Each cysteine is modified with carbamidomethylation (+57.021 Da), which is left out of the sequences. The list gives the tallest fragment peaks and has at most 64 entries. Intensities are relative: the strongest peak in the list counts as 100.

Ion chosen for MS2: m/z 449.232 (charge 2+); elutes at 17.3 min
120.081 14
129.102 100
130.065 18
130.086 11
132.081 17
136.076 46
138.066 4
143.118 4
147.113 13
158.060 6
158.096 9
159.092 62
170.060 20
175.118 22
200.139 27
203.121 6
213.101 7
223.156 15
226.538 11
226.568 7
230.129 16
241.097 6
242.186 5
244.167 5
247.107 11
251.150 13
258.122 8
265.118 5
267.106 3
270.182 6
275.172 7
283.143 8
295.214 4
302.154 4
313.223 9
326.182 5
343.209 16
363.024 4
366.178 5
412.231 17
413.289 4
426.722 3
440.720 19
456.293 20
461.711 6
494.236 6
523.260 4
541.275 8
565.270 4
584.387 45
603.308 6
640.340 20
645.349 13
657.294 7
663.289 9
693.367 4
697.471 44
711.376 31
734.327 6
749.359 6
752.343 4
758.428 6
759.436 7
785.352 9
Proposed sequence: WAVEHGAK
Chance of being right: 0.99
Next best: n/a
Molecular formula: C41H60N12O11; Theoretical neutral mass: 896.4505 Da; Explained intensity: 40%; Protein's organism: Fervidobacterium changbaicum; Precursor neutral mass: 896.449 Da
What each peak is: 129.102 is y1-18, 130.086 is y1-17, 147.113 is y1, 159.092 is W immonium, 200.139 is y2-18, 230.129 is a2, 258.122 is b2, 275.172 is y3, 366.178 is internal VEH, 412.231 is y4, 440.720 is p-17^2, 523.260 is y5-18, 541.275 is y5, 640.340 is y6, 693.367 is y7-18, 711.376 is y7

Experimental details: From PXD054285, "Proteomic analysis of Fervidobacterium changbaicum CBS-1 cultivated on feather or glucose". Taxonomy: Fervidobacterium changbaicum. The sample: strain: CBS-1; genome: CP026721. The enzyme used for digestion was trypsin. The data come from Orbitrap Exploris 480.